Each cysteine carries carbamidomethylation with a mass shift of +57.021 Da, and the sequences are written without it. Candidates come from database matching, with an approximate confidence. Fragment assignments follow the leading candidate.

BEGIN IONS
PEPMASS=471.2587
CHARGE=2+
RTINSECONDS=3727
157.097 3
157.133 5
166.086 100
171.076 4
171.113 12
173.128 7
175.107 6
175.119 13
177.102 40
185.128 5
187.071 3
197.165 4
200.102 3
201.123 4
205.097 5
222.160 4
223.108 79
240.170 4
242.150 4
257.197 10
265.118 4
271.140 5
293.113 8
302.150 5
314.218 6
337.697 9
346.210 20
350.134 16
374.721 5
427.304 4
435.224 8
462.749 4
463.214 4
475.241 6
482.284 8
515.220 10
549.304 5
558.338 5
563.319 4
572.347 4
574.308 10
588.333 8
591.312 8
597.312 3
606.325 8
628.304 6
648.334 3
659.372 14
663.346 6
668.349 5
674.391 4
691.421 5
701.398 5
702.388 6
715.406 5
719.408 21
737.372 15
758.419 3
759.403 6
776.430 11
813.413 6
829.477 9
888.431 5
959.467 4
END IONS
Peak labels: {"y1 +F": 166.086, "y2 +G": 223.108, "y7": 813.413, "b2 +KK": 257.197, "b4 +YE": 549.304, "b5 +G": 606.325, "b6 +L": 719.408, "b7 +G": 776.430, "y2-H2O": 205.097, "b2-NH3": 240.170, "b6-H2O": 701.398, "b6-NH3": 702.388, "b7-H2O": 758.419, "b7-NH3": 759.403, "precursor-NH3²⁺": 462.749, "internal-GL": 171.113, "internal-EG": 187.071, "internal-YE-CO": 265.118, "internal-YE": 293.113, "internal-YEG": 350.134}
Proposed peptide: KKYEGLGF
Match confidence: 0.99
Close rivals: none in contention
Mods: none | Elemental formula: C45H68N10O12 | Precursor mass error: +1.1 ppm | Matched intensity: 50% | Bonds covered: 6 of 7 | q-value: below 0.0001 | Organism: Ruegeria pomeroyi | Observed mass: 940.503 Da | Stretches of unproven order: Y3-E4
Likely co-fragmented peptide: IATVAAGYADGLHR, charge 3, m/z 472.25; its peaks: y1 175.119, b2 185.128, y4 482.284, y5 597.312, y6 668.349, y8 888.431, y9 959.467

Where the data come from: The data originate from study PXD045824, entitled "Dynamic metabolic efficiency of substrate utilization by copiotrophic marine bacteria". Species in the dataset: Alteromonas macleodii and Ruegeria pomeroyi DSS-3. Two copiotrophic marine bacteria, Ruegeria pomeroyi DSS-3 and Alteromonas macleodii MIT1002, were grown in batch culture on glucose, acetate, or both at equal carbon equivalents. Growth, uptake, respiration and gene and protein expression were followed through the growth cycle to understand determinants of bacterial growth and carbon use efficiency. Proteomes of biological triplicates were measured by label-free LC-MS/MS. Sample conditions: strain: DSS-3; material: cells; medium: glucose + acetate. Proteins were digested with trypsin. MS instrument: Orbitrap Fusion.